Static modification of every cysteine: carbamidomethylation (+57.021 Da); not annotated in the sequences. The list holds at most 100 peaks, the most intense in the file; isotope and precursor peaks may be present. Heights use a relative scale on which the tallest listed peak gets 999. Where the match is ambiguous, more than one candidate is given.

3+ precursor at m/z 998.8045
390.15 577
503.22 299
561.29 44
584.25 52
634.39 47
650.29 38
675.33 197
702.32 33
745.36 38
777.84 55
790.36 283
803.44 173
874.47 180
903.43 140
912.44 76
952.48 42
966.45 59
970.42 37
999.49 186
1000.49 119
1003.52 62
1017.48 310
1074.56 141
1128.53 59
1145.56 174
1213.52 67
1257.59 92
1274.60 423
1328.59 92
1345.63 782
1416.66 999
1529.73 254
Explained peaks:
m/z 390.15: b3
m/z 503.22: b4
m/z 561.29: y5
m/z 650.29: b5
m/z 675.33: y6
m/z 790.36: y7
m/z 903.43: y8
m/z 1017.48: y9
m/z 1128.53: y10-NH3
m/z 1145.56: y10
m/z 1274.60: y11
m/z 1328.59: y12-NH3
m/z 1345.63: y12
m/z 1416.66: y13
m/z 1529.73: y14
Proposed sequence: [Carbamyl]-SCVLFNCAALASQIAAEQNLDNDEGLK, fairly high
PTMs: carbamylation on the N-terminus
Chemical formula: C124H200N36O46S2
Calculated mass: 2993.3859 Da
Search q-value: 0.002
Source protein: Programmed cell death 6-interacting protein (PDCD6IP, Q8WUM4)

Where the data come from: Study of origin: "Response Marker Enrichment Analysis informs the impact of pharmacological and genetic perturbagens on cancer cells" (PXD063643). The biological source of the sample is Homo sapiens. Sample conditions: strain: P31/FUJ; material: acute myeloid leukaemia cell line cells; health: acute myeloid leukaemia; treatment: cytarabine; dose: 2 µM; time: 24 h; extract: phosphopeptide enrichment (TiO2). Proteins were digested with trypsin. Spectra were acquired on Q Exactive.